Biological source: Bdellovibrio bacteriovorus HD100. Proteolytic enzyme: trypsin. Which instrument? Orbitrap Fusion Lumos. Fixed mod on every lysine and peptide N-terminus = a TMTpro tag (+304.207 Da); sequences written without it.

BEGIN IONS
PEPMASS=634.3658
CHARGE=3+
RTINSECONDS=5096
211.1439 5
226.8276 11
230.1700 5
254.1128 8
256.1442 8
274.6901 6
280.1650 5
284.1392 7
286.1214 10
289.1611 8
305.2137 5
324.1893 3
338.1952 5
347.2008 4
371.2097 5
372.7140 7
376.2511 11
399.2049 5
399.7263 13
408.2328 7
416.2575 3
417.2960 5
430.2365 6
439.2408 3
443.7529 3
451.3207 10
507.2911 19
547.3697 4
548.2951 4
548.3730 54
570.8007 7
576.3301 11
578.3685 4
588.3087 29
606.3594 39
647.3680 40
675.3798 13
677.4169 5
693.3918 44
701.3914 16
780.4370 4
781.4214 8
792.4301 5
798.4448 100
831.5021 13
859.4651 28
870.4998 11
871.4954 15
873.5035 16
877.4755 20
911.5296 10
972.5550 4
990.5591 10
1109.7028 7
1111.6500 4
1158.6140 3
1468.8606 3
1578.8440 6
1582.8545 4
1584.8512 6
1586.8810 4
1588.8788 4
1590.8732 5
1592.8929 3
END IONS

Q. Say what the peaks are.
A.
211.1439 internal LP
289.1611 y2
305.2137 whole tag
376.2511 b1
399.7263 y7++
507.2911 b2
578.3685 a3
588.3087 y5
606.3594 b3
675.3798 b4-H2O
693.3918 b4
701.3914 y6
780.4370 y7-H2O
781.4214 y7-NH3
798.4448 y7
859.4651 b6-H2O
877.4755 b6
911.5296 y8
972.5550 b7-H2O
990.5591 b7
1111.6500 y10

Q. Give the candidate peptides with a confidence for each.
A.
* AMVSPSLLPLGIENR: 99%